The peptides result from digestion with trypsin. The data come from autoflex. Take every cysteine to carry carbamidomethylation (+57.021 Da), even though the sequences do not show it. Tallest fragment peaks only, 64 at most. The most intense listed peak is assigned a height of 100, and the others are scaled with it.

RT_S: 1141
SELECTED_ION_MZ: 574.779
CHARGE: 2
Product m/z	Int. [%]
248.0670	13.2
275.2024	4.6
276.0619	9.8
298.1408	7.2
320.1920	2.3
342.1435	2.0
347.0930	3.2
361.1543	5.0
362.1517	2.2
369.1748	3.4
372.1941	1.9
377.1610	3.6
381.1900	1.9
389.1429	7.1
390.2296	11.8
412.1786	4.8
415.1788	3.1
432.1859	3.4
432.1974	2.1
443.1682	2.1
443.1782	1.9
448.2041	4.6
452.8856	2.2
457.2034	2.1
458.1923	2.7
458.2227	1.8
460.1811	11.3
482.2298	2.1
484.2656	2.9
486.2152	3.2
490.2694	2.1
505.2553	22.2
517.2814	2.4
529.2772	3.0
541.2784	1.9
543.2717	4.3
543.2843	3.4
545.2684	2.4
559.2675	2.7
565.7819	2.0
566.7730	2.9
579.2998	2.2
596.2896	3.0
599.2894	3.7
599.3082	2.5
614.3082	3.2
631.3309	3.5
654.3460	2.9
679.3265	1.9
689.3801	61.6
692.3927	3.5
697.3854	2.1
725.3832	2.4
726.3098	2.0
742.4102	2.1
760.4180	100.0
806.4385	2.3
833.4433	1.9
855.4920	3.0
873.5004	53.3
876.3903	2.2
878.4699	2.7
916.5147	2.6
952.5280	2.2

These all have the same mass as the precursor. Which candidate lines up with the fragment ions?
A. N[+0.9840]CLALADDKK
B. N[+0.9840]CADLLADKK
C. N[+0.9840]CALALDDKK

A: N[+0.9840]CLALADDKK. b and y ions with a match: 9 for A, 4 for B and 7 for C.

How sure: 0.99
Assignments: y2 = 275.2024; y3 = 390.2296; y4 = 505.2553; y6 = 689.3801; y7 = 760.4180; y8 = 873.5004; b2 = 276.0619; b3 = 389.1429; b4 = 460.1811; y5-17 = 559.2675; y7-18 = 742.4102; y7-17(2+) = 372.1941; y8-18 = 855.4920; b4-17 = 443.1682; a2 = 248.0670; a3 = 361.1543; a4 = 432.1859; parent-18(2+) = 565.7819; internal-LADD = 415.1788